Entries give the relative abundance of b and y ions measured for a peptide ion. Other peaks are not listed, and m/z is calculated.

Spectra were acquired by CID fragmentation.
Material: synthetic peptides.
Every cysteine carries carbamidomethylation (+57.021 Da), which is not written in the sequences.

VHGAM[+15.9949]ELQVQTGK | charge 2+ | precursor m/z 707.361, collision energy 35
204.134 1 y2
237.135 33 b2
294.156 7 b3
305.182 10 y3
365.193 5 b4
387.229 1 y7^2
433.241 10 y4
441.711 1 b8^2
512.229 4 b5
532.309 18 y5
555.274 1 b10^2
560.787 1 y10^2
589.298 1 y11^2
605.798 2 b11^2
634.309 1 b12^2
641.271 8 b6
657.827 77 y12^2
660.367 12 y6
754.355 10 b7
773.452 10 y7
882.414 13 b8
902.494 9 y8
981.482 17 b9
1049.530 11 y9
1109.541 12 b10
1120.567 8 y10
1177.588 100 y11
1210.589 7 b11
1267.610 1 b12

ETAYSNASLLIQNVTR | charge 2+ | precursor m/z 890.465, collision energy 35
276.167 3 y2
302.135 2 b3
375.235 3 y3
465.198 2 b4
489.278 18 y4
522.314 2 y9^2
552.230 3 b5
614.854 2 y11^2
617.337 70 y5
658.370 3 y12^2
666.273 4 b6
730.421 63 y6
737.310 7 b7
739.902 14 y13^2
775.420 15 y14^2
824.342 9 b8
843.505 100 y7
937.426 13 b9
956.589 30 y8
1043.621 48 y9
1050.510 8 b10
1114.658 20 y10
1163.594 13 b11
1228.701 22 y11
1291.653 11 b12
1315.733 23 y12
1478.796 2 y13
1504.764 5 b14
1549.833 1 y14
1605.812 4 b15

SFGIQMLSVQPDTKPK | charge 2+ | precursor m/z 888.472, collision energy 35
292.129 2 b3
372.261 1 y3
405.213 6 b4
473.308 2 y4
500.277 3 y9^2
533.272 22 b5
588.335 2 y5
664.312 2 b6
685.388 3 y6
686.369 3 y12^2
771.421 2 y14^2
777.396 3 b7
813.446 5 y7
815.419 9 b15^2
864.428 3 b8
912.515 1 y8
963.497 1 b9
999.547 1 y9
1091.555 1 b10
1112.631 1 y10
1188.608 1 b11
1243.672 100 y11
1303.635 1 b12
1371.730 1 y12
1404.683 1 b13
1484.814 1 y13
1532.778 1 b14
1629.830 5 b15

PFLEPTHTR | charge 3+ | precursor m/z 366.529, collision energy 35
175.119 9 y1
207.116 21 y3^2
245.128 33 b2
257.640 5 y4^2
276.167 22 y2
306.167 100 y5^2
358.213 40 b3
370.688 6 y6^2
411.711 4 b7^2
413.226 28 y3
427.230 86 y7^2
462.235 4 b8^2
487.255 29 b4
500.764 92 y8^2
514.273 9 y4
584.308 2 b5
611.326 53 y5
685.356 3 b6
740.369 6 y6
822.414 1 b7
853.453 1 y7

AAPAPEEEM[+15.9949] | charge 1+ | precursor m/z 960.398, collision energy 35
295.096 1 y2
311.171 1 b4
408.224 1 b5
424.138 1 y3
537.267 2 b6
553.181 1 y4
650.234 62 y5
666.309 4 b7
721.271 1 y6
795.352 11 b8
818.324 100 y7
889.361 1 y8

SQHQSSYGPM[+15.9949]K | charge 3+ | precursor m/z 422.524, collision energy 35
147.113 10 y1
177.082 1 b3^2
196.104 3 y3^2
216.098 4 b2
224.615 11 y4^2
241.111 3 b4^2
284.627 12 b5^2
294.148 3 y2
306.147 28 y5^2
328.143 24 b6^2
349.663 9 y6^2
353.157 5 b3
391.201 67 y3
393.179 10 y7^2
409.675 32 b7^2
438.186 9 b8^2
448.222 100 y4
457.208 7 y8^2
481.215 8 b4
525.737 27 y9^2
560.230 16 b10^2
568.247 37 b5
589.767 5 y10^2
611.286 65 y5
655.279 12 b6
698.318 8 y6
785.350 1 y7
818.343 2 b7
875.364 3 b8
913.408 1 y8
1050.467 1 y9

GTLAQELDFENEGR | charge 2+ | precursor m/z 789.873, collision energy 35
232.140 5 y2
272.160 2 b3
343.198 10 b4
361.183 9 y3
471.256 9 b5
475.226 38 y4
490.228 1 y8^2
554.749 1 y9^2
600.299 16 b6
604.269 42 y5
618.778 10 y10^2
654.297 16 y11^2
710.839 17 y12^2
713.383 25 b7
751.337 55 y6
761.363 1 y13^2
828.410 23 b8
866.364 100 y7
975.478 23 b9
979.448 77 y8
1104.521 18 b10
1108.491 61 y9
1218.564 9 b11
1236.549 34 y10
1307.586 12 y11
1347.606 12 b12
1404.628 3 b13
1420.670 1 y12

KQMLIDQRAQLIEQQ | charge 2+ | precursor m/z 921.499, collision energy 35
257.161 1 b2
275.135 1 y2
388.201 2 b3
404.178 1 y3
429.231 1 b7^2
493.275 1 y8^2
501.285 4 b4
507.282 1 b8^2
517.262 4 y4
557.304 1 y9^2
606.830 3 b10^2
614.369 7 b5
630.346 5 y5
663.372 8 b11^2
671.360 4 y11^2
719.914 21 b12^2
729.396 35 b6
758.404 12 y6
784.435 32 b13^2
793.422 4 y13^2
829.441 6 y7
848.464 100 b14^2
857.451 28 y14^2
857.455 28 b7
985.543 5 y8
1013.556 5 b8
1084.593 26 b9
1113.601 40 y9
1212.652 10 b10
1228.628 12 y10
1325.736 11 b11
1341.712 9 y11
1438.820 23 b12
1454.796 5 y12
1567.862 8 b13
1585.837 6 y13
1695.921 2 b14
1713.895 1 y14

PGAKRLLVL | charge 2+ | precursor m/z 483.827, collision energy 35
155.081 2 b2
226.119 2 b3
231.170 4 y2
255.661 1 b5^2
307.223 1 y5^2
312.203 2 b6^2
344.254 1 y3
354.214 1 b4
368.745 17 b7^2
371.271 1 y6^2
406.789 2 y7^2
418.279 100 b8^2
435.300 12 y8^2
457.338 1 y4
510.315 2 b5
613.440 4 y5
623.399 3 b6
736.483 9 b7
741.535 3 y6
812.572 3 y7
835.551 4 b8
869.593 5 y8

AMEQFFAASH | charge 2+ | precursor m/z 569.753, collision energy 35
203.085 20 b2
243.109 21 y2
314.146 39 y3
332.127 17 b3
340.164 5 y6^2
385.183 66 y4
460.186 45 b4
468.714 63 y8^2
532.251 100 y5
534.234 40 y9^2
607.254 44 b5
679.320 86 y6
754.323 32 b6
807.378 61 y7
825.360 32 b7
896.397 20 b8
936.421 91 y8
983.429 13 b9
1067.462 1 y9

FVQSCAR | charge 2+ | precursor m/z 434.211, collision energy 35
175.119 3 y1
246.156 4 y2
247.113 32 y4^2
247.144 32 b2
311.142 19 y5^2
360.677 3 y6^2
375.203 17 b3
406.187 11 y3
462.235 2 b4
493.219 34 y4
621.277 100 y5
622.265 20 b5
693.302 1 b6
720.346 3 y6

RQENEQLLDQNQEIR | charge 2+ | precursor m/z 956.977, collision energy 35
285.167 2 b2
288.203 1 y2
414.210 3 b3
417.246 2 y3
449.723 2 b7^2
528.253 6 b4
545.304 2 y4
628.833 3 y10^2
657.295 14 b5
659.347 3 y5
693.355 2 y11^2
748.858 1 b12^2
750.376 1 y12^2
785.354 7 b6
787.406 82 y6
813.379 2 b13^2
898.438 10 b7
902.433 9 y7
1011.522 11 b8
1015.517 4 y8
1126.549 100 b9
1128.601 6 y9
1254.607 4 b10
1256.659 13 y10
1368.650 5 b11
1385.702 1 y11
1496.709 1 b12
1499.745 4 y12
1625.751 8 b13
1628.787 2 y13
1738.835 4 b14
1756.846 3 y14

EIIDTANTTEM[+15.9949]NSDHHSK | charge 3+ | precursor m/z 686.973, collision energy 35
234.145 1 y2
243.134 3 b2
254.635 1 y4^2
312.148 1 y5^2
355.664 1 y6^2
356.218 1 b3
371.204 1 y3
471.245 1 b4
486.204 1 y8^2
508.263 1 y4
550.725 2 y9^2
572.293 2 b5
601.249 7 y10^2
623.290 1 y5
643.330 6 b6
651.773 3 y11^2
708.794 24 y12^2
744.313 43 y13^2
757.373 1 b7
794.836 41 y14^2
824.365 1 y7
852.350 100 y15^2
858.420 1 b8
908.892 48 y16^2
913.386 1 b16^2
956.903 1 b17^2
959.468 1 b9
965.434 1 y17^2
971.400 1 y8
1100.443 1 y9
1201.490 1 y10
1235.546 1 b11